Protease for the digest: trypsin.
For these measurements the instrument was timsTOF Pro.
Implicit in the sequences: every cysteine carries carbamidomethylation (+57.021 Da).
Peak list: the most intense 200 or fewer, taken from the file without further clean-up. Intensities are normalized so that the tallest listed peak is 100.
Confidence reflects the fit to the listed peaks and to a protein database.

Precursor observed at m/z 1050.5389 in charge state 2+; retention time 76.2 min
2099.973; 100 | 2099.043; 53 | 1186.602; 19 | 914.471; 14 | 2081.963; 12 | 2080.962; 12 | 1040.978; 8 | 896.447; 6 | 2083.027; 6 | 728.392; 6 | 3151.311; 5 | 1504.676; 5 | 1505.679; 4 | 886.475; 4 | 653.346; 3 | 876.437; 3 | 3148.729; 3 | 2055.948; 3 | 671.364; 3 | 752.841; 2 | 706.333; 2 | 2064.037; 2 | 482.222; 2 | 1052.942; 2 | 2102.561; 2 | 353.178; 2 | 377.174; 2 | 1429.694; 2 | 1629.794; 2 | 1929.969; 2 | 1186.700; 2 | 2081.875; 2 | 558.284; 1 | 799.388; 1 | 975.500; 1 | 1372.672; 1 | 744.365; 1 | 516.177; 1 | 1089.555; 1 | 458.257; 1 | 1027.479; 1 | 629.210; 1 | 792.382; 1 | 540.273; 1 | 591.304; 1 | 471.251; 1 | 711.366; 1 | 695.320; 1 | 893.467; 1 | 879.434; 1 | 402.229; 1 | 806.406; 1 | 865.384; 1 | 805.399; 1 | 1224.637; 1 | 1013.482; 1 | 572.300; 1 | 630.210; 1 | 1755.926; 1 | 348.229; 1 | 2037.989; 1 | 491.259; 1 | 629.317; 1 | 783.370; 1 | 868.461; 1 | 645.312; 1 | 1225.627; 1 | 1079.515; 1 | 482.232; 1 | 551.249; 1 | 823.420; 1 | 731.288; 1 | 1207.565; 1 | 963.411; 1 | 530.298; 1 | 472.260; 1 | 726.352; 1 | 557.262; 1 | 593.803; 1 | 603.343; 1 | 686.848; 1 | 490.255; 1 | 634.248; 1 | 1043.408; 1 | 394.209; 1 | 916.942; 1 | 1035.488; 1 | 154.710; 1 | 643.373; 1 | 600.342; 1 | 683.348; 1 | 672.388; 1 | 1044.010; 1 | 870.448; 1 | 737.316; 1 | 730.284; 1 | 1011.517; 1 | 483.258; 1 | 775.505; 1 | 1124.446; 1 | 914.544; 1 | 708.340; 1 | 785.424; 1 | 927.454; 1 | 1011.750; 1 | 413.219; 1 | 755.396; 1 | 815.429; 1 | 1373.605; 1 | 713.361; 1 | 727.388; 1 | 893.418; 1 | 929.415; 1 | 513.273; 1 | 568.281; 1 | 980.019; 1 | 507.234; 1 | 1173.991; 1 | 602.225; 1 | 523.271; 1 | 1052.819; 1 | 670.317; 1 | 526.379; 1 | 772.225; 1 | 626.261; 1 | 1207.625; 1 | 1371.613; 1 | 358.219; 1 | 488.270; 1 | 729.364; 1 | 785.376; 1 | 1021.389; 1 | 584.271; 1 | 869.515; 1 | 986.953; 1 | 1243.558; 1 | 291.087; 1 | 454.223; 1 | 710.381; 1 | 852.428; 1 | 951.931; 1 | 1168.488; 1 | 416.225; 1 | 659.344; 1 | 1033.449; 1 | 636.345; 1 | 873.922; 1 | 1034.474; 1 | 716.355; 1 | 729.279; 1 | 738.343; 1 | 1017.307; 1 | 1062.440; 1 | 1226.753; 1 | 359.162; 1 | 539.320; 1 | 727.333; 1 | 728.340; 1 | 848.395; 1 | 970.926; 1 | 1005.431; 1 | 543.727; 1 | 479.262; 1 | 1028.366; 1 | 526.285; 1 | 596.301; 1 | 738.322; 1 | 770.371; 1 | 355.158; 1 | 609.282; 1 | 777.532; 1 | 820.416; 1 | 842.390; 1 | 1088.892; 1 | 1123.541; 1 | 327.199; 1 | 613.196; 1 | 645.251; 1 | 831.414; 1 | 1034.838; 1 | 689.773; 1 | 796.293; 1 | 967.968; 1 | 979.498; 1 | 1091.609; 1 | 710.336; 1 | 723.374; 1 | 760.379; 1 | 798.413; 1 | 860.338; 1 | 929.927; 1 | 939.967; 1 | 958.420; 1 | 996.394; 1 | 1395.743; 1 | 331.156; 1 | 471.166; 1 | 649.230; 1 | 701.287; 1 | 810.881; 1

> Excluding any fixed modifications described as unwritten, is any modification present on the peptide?
Modifications to report: none.

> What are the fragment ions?
y3 +SDR	377.174
y4 +I	490.255
y5 +T	591.304
y6 +D	706.333
y7 +V	805.399
y8 +A	876.437
y9 +V	975.500
y11 +GG	1089.555
y12 +P	1186.602
y12²⁺	593.803
y13 +W	1372.672
y13²⁺	686.848
y14 +G	1429.694
y16 +SL	1629.794
y19 +VNS	1929.969
b5	471.251
b6 +S	558.284
b7 +L	671.364
b8 +G	728.392
b9 +W	914.471
b10 +P	1011.517
b13 +GGV	1224.637
y3-H2O	359.162
y16-H2O²⁺	806.406
b5-NH3	454.223
b6-H2O	540.273
b7-H2O	653.346
b8-H2O	710.381
b8-NH3	711.366
b9-H2O	896.447
a7	643.373
a9	886.475
GVAV internal	327.199

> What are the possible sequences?
AVVNSSLGWPGGVAVDTISDR
Confidence: very high, 99%

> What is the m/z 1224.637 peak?
You are looking at b13 at m/z 1224.637, which corresponds to the first 13 residues (AVVNSSLGWPGGV), charge 1+.

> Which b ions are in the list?
b5, b6, b7, b8, b9, b10 and b13.